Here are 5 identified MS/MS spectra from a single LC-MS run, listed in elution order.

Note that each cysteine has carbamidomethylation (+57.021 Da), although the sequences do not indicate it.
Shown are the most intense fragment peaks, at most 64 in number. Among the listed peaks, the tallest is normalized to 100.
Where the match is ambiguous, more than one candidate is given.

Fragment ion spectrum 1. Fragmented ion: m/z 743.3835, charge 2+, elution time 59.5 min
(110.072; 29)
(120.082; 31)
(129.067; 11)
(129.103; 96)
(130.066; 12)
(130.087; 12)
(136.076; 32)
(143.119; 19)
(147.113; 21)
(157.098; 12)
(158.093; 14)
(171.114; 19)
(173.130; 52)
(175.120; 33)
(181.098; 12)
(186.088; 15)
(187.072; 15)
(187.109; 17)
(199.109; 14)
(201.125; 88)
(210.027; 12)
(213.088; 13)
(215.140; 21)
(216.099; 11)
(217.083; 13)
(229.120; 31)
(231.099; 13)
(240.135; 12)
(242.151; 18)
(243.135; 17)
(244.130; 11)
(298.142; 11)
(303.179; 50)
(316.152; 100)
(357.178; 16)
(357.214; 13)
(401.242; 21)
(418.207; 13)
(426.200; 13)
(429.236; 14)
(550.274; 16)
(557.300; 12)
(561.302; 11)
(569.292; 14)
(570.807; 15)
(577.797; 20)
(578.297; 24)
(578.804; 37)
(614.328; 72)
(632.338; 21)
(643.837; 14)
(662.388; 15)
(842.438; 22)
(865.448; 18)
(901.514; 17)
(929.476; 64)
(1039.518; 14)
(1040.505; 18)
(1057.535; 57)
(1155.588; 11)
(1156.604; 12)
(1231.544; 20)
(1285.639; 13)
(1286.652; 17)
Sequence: SIDIQSVEPVDQR
Confidence in the match: secure, 99%
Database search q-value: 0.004
Peak identities:
(110.072; 29) unassigned
(120.082; 31) unassigned
(129.067; 11) unassigned
(129.103; 96) unassigned
(130.066; 12) unassigned
(130.087; 12) unassigned
(136.076; 32) unassigned
(143.119; 19) unassigned
(147.113; 21) unassigned
(157.098; 12) unassigned
(158.093; 14) y(1)-NH3
(171.114; 19) unassigned
(173.130; 52) a(2)
(175.120; 33) y(1)
(181.098; 12) unassigned
(186.088; 15) unassigned
(187.072; 15) unassigned
(187.109; 17) int(SV)
(199.109; 14) unassigned
(201.125; 88) b(2)
(210.027; 12) unassigned
(213.088; 13) unassigned
(215.140; 21) unassigned
(216.099; 11) int(QS)
(217.083; 13) unassigned
(229.120; 31) int(ID)
(231.099; 13) unassigned
(240.135; 12) unassigned
(242.151; 18) int(IQ)
(243.135; 17) unassigned
(244.130; 11) unassigned
(298.142; 11) b(3)-H2O
(303.179; 50) y(2)
(316.152; 100) b(3)
(357.178; 16) int(DIQ)
(357.214; 13) unassigned
(401.242; 21) a(4)
(418.207; 13) y(3)
(426.200; 13) unassigned
(429.236; 14) b(4)
(550.274; 16) unassigned
(557.300; 12) b(5)
(561.302; 11) unassigned
(569.292; 14) unassigned
(570.807; 15) unassigned
(577.797; 20) unassigned
(578.297; 24) unassigned
(578.804; 37) unassigned
(614.328; 72) y(5)
(632.338; 21) unassigned
(643.837; 14) unassigned
(662.388; 15) unassigned
(842.438; 22) y(7)
(865.448; 18) unassigned
(901.514; 17) unassigned
(929.476; 64) y(8)
(1039.518; 14) y(9)-H2O
(1040.505; 18) y(9)-NH3
(1057.535; 57) y(9)
(1155.588; 11) unassigned
(1156.604; 12) unassigned
(1231.544; 20) unassigned
(1285.639; 13) y(11)
(1286.652; 17) y(11) M+1

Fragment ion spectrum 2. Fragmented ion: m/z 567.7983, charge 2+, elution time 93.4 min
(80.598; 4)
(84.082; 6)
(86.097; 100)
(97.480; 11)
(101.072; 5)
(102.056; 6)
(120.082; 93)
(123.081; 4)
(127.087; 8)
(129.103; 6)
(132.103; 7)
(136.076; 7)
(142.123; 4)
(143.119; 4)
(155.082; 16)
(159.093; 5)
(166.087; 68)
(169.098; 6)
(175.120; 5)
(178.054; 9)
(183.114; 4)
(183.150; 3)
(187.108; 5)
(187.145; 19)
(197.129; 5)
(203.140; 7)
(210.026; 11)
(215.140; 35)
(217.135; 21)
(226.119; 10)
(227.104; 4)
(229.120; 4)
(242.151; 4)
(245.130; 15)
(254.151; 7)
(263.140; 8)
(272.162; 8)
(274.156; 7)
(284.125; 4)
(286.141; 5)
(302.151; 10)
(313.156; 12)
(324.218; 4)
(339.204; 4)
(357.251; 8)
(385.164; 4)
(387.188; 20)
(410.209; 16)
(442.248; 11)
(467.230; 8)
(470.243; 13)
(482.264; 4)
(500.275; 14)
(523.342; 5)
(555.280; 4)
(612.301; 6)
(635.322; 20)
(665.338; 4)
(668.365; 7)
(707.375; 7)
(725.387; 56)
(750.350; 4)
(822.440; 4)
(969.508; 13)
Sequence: ITGLDPAGPFF
Confidence in the match: secure, 99%
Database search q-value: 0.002
Peak identities:
(80.598; 4) unassigned
(84.082; 6) unassigned
(86.097; 100) immonium L/I
(97.480; 11) unassigned
(101.072; 5) unassigned
(102.056; 6) unassigned
(120.082; 93) immonium F
(123.081; 4) unassigned
(127.087; 8) int(GP-CO)
(129.103; 6) unassigned
(132.103; 7) unassigned
(136.076; 7) unassigned
(142.123; 4) unassigned
(143.119; 4) unassigned
(155.082; 16) int(GP)
(159.093; 5) unassigned
(166.087; 68) y(1)
(169.098; 6) int(PA)
(175.120; 5) unassigned
(178.054; 9) unassigned
(183.114; 4) unassigned
(183.150; 3) unassigned
(187.108; 5) unassigned
(187.145; 19) a(2)
(197.129; 5) b(2)-H2O
(203.140; 7) unassigned
(210.026; 11) unassigned
(215.140; 35) b(2)
(217.135; 21) int(PF-CO)
(226.119; 10) int(PAG)
(227.104; 4) unassigned
(229.120; 4) int(LD)
(242.151; 4) unassigned
(245.130; 15) int(PF)
(254.151; 7) b(3)-H2O
(263.140; 8) unassigned
(272.162; 8) b(3)
(274.156; 7) unassigned
(284.125; 4) int(DPA)
(286.141; 5) int(GLD)
(302.151; 10) int(GPF)
(313.156; 12) y(2)
(324.218; 4) unassigned
(339.204; 4) unassigned
(357.251; 8) unassigned
(385.164; 4) unassigned
(387.188; 20) int(TGLD)
(410.209; 16) y(3)
(442.248; 11) unassigned
(467.230; 8) y(4)
(470.243; 13) int(PAGPF)
(482.264; 4) b(5)-H2O
(500.275; 14) b(5)
(523.342; 5) unassigned
(555.280; 4) unassigned
(612.301; 6) unassigned
(635.322; 20) y(6)
(665.338; 4) unassigned
(668.365; 7) b(7)
(707.375; 7) b(8)-H2O
(725.387; 56) b(8)
(750.350; 4) y(7)
(822.440; 4) b(9)
(969.508; 13) b(10)

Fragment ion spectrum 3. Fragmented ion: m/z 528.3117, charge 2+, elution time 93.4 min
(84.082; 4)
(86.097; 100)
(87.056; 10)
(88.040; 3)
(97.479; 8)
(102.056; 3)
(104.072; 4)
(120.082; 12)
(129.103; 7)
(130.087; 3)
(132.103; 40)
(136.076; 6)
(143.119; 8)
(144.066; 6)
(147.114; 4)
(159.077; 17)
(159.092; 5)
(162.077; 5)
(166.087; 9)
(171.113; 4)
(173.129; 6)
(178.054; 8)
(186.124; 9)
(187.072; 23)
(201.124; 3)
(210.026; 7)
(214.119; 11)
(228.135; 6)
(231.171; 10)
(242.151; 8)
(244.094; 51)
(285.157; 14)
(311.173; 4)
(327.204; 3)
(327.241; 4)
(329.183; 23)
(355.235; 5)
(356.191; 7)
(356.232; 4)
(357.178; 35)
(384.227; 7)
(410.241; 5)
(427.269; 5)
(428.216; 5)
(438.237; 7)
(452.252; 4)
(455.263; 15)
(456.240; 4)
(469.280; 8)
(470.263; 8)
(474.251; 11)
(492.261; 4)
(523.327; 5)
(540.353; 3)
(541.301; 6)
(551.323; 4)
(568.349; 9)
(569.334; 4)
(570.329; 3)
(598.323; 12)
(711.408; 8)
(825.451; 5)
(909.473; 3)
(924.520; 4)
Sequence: DAGIIAGINVL
Confidence in the match: secure, 99%
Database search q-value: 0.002
Peak identities:
(84.082; 4) unassigned
(86.097; 100) immonium L/I
(87.056; 10) immonium N
(88.040; 3) a(1)
(97.479; 8) unassigned
(102.056; 3) unassigned
(104.072; 4) unassigned
(120.082; 12) unassigned
(129.103; 7) unassigned
(130.087; 3) unassigned
(132.103; 40) y(1)
(136.076; 6) unassigned
(143.119; 8) int(GI-CO)
(144.066; 6) unassigned
(147.114; 4) unassigned
(159.077; 17) a(2)
(159.092; 5) unassigned
(162.077; 5) unassigned
(166.087; 9) unassigned
(171.113; 4) int(GI)
(173.129; 6) unassigned
(178.054; 8) unassigned
(186.124; 9) int(NV-CO)
(187.072; 23) b(2)
(201.124; 3) unassigned
(210.026; 7) unassigned
(214.119; 11) int(NV)
(228.135; 6) int(IN)
(231.171; 10) y(2)
(242.151; 8) int(AGI)
(244.094; 51) b(3)
(285.157; 14) int(GIN)
(311.173; 4) unassigned
(327.204; 3) y(3)-H2O
(327.241; 4) unassigned
(329.183; 23) a(4)
(355.235; 5) int(AGII)
(356.191; 7) unassigned
(356.232; 4) unassigned
(357.178; 35) b(4)
(384.227; 7) int(GINV)
(410.241; 5) unassigned
(427.269; 5) unassigned
(428.216; 5) unassigned
(438.237; 7) unassigned
(452.252; 4) b(5)-H2O
(455.263; 15) unassigned
(456.240; 4) unassigned
(469.280; 8) unassigned
(470.263; 8) b(5)
(474.251; 11) unassigned
(492.261; 4) unassigned
(523.327; 5) unassigned
(540.353; 3) unassigned
(541.301; 6) b(6)
(551.323; 4) unassigned
(568.349; 9) unassigned
(569.334; 4) y(6)-NH3
(570.329; 3) a(7)
(598.323; 12) b(7)
(711.408; 8) b(8)
(825.451; 5) b(9)
(909.473; 3) unassigned
(924.520; 4) b(10)

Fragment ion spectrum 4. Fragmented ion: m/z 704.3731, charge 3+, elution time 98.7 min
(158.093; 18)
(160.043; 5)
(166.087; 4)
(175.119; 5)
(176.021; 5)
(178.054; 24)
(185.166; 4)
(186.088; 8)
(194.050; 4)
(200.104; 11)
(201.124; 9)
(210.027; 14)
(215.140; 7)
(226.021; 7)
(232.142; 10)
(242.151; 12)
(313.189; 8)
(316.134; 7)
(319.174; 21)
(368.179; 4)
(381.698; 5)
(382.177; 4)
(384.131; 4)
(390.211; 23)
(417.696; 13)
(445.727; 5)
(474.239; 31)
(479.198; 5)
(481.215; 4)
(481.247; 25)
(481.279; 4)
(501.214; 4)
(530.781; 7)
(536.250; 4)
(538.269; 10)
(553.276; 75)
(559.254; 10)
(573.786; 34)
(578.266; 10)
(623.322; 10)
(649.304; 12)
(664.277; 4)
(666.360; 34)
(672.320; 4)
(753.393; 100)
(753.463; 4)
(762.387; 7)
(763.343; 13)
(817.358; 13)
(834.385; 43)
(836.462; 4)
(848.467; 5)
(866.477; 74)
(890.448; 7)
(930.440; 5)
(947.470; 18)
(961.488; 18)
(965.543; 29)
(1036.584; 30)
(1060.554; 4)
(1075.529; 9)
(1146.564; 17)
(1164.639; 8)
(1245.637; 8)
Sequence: NSPAMYVAIQAVLSLYASGR
Confidence in the match: secure, 99%
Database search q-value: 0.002
Peak identities:
(158.093; 18) y(1)-NH3
(160.043; 5) unassigned
(166.087; 4) unassigned
(175.119; 5) y(1)
(176.021; 5) unassigned
(178.054; 24) unassigned
(185.166; 4) unassigned
(186.088; 8) unassigned
(194.050; 4) unassigned
(200.104; 11) int(QA)
(201.124; 9) int(LS)
(210.027; 14) unassigned
(215.140; 7) unassigned
(226.021; 7) unassigned
(232.142; 10) y(2)
(242.151; 12) int(IQ)
(313.189; 8) int(AIQ)
(316.134; 7) unassigned
(319.174; 21) y(3)
(368.179; 4) unassigned
(381.698; 5) unassigned
(382.177; 4) unassigned
(384.131; 4) unassigned
(390.211; 23) y(4)
(417.696; 13) unassigned
(445.727; 5) unassigned
(474.239; 31) unassigned
(479.198; 5) unassigned
(481.215; 4) unassigned
(481.247; 25) unassigned
(481.279; 4) unassigned
(501.214; 4) b(5)
(530.781; 7) unassigned
(536.250; 4) y(5)-NH3
(538.269; 10) unassigned
(553.276; 75) y(5)
(559.254; 10) unassigned
(573.786; 34) unassigned
(578.266; 10) unassigned
(623.322; 10) unassigned
(649.304; 12) unassigned
(664.277; 4) b(6)
(666.360; 34) y(6)
(672.320; 4) unassigned
(753.393; 100) y(7)
(753.463; 4) unassigned
(762.387; 7) unassigned
(763.343; 13) b(7)
(817.358; 13) b(8)-NH3
(834.385; 43) b(8)
(836.462; 4) unassigned
(848.467; 5) y(8)-H2O
(866.477; 74) y(8)
(890.448; 7) unassigned
(930.440; 5) b(9)-NH3
(947.470; 18) b(9)
(961.488; 18) unassigned
(965.543; 29) y(9)
(1036.584; 30) y(10)
(1060.554; 4) unassigned
(1075.529; 9) b(10)
(1146.564; 17) b(11)
(1164.639; 8) y(11)
(1245.637; 8) b(12)

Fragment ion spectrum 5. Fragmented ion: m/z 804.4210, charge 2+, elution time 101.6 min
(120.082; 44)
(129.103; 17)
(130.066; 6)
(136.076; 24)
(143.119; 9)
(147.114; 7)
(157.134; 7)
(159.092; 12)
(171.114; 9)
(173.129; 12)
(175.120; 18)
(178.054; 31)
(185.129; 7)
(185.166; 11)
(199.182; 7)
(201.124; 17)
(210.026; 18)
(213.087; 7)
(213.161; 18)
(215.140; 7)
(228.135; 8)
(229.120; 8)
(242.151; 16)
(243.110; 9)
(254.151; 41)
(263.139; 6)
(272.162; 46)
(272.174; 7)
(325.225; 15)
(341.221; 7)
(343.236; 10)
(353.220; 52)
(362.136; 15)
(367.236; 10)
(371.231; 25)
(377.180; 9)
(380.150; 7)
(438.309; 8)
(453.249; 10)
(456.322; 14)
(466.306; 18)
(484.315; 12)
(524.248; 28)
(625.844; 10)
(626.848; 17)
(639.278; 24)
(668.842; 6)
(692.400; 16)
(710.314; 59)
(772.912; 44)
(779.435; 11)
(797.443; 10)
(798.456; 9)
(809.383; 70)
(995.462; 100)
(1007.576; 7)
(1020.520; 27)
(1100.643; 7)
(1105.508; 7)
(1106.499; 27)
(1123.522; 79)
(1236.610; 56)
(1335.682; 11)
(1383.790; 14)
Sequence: GLTVLQWVADFSDR with an M+1 precursor
Confidence in the match: probable, 90%
Not ruled out: GITVIQWVADFSDR with an M+1 precursor (outside chance, 10%)
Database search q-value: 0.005
Peak identities for the first candidate:
(120.082; 44) immonium F
(129.103; 17) unassigned
(130.066; 6) unassigned
(136.076; 24) unassigned
(143.119; 9) a(2)
(147.114; 7) unassigned
(157.134; 7) unassigned
(159.092; 12) immonium W
(171.114; 9) b(2)
(173.129; 12) int(TV-CO)
(175.120; 18) y(1)
(178.054; 31) unassigned
(185.129; 7) unassigned
(185.166; 11) int(VL-CO)
(199.182; 7) unassigned
(201.124; 17) int(TV)
(210.026; 18) unassigned
(213.087; 7) unassigned
(213.161; 18) int(VL)
(215.140; 7) int(LT)
(228.135; 8) unassigned
(229.120; 8) unassigned
(242.151; 16) int(LQ)
(243.110; 9) unassigned
(254.151; 41) b(3)-H2O
(263.139; 6) unassigned
(272.162; 46) b(3)
(272.174; 7) unassigned
(325.225; 15) unassigned
(341.221; 7) int(VLQ)
(343.236; 10) a(4)
(353.220; 52) b(4)-H2O
(362.136; 15) unassigned
(367.236; 10) unassigned
(371.231; 25) b(4)
(377.180; 9) y(3)
(380.150; 7) unassigned
(438.309; 8) unassigned
(453.249; 10) unassigned
(456.322; 14) a(5)
(466.306; 18) b(5)-H2O
(484.315; 12) b(5)
(524.248; 28) y(4)
(625.844; 10) unassigned
(626.848; 17) unassigned
(639.278; 24) y(5)
(668.842; 6) unassigned
(692.400; 16) unassigned
(710.314; 59) y(6)
(772.912; 44) unassigned
(779.435; 11) unassigned
(797.443; 10) unassigned
(798.456; 9) b(7)
(809.383; 70) y(7)
(995.462; 100) y(8)
(1007.576; 7) unassigned
(1020.520; 27) unassigned
(1100.643; 7) unassigned
(1105.508; 7) y(9)-H2O
(1106.499; 27) y(9)-NH3
(1123.522; 79) y(9)
(1236.610; 56) y(10)
(1335.682; 11) y(11)
(1383.790; 14) unassigned

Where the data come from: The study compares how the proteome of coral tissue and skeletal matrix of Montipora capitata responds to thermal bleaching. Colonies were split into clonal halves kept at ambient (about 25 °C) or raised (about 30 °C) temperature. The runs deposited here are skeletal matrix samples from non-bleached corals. Inner skeleton pieces sonicated in urea/bicarbonate, reduced with TCEP, alkylated with iodoacetamide, trypsin digested, desalted on spin columns; label-free nanoLC-MS/MS on a fused silica capillary column with Q Exactive Plus. Conditions of this sample: organism: Montipora capitata; material: skeletal matrix; treatment: non-bleached. Digestion of the proteins employed trypsin. The method of fragmentation was HCD.